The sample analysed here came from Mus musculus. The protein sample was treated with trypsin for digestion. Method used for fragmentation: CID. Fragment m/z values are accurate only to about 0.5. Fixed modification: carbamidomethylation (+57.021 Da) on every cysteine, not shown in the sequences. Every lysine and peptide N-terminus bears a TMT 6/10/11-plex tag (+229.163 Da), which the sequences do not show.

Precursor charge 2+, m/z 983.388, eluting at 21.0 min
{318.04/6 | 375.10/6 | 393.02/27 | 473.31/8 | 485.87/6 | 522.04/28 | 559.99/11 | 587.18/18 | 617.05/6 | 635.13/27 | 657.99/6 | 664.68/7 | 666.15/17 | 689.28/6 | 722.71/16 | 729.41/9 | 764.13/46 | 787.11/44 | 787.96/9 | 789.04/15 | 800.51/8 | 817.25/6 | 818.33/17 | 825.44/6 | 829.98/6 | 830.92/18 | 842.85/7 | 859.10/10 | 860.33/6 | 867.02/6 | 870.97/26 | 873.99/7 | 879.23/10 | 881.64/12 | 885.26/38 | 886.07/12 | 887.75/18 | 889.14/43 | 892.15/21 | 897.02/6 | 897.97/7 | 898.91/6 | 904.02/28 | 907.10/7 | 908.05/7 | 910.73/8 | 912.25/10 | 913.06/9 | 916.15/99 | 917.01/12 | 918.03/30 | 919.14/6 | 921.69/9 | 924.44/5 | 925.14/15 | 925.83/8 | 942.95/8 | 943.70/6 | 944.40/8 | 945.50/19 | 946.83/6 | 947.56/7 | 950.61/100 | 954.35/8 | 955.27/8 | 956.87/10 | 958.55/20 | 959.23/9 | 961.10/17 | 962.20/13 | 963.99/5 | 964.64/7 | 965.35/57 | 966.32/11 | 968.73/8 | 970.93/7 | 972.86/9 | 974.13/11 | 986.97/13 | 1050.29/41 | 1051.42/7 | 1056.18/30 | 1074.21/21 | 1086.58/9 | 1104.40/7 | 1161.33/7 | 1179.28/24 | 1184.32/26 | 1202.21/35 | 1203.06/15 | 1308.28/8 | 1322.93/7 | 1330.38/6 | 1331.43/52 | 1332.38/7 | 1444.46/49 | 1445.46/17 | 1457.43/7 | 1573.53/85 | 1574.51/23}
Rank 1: SS(ph)SSEEASQELESDDG, less likely; alternatively SSS(ph)SEEASQELESDDG, less likely; alternatively SSSS(ph)EEASQELESDDG, less likely; alternatively S(ph)SSSEEASQELESDDG, less likely
The site of the modification is ambiguous.
From protein: PTB-containing, cubilin and LRP1-interacting protein (Pid1, Q3UBG2) | Observed mass: 1964.761 Da
Peak assignments under the best match: y4 (393.02), y5 +E (522.04), y6 +L (635.13), y7 +E (764.13), y8 +Q (892.15), y10 +AS (1050.29), y11 +E (1179.28), y12 +E (1308.28), b4 (657.99), b5 +E (787.11), b6 +E (916.15), b8 +AS (1074.21), b9 +Q (1202.21), b10 +E (1331.43), b11 +L (1444.46), b12 +E (1573.53), y6-H2O (617.05), y11-H2O (1161.33), b5-H3PO4 (689.28), b6-H3PO4 (818.33), b7-H3PO4 (889.14), b8-H2O (1056.18), b9-H3PO4 (1104.40), b9-H2O (1184.32), a7 (959.23), precursor-H2O++ (974.13), b5 isotope (787.96), b6 isotope (917.01), y10 isotope (1051.42), b9 isotope (1203.06), b10 isotope (1332.38), b11 isotope (1445.46), b12 isotope (1574.51)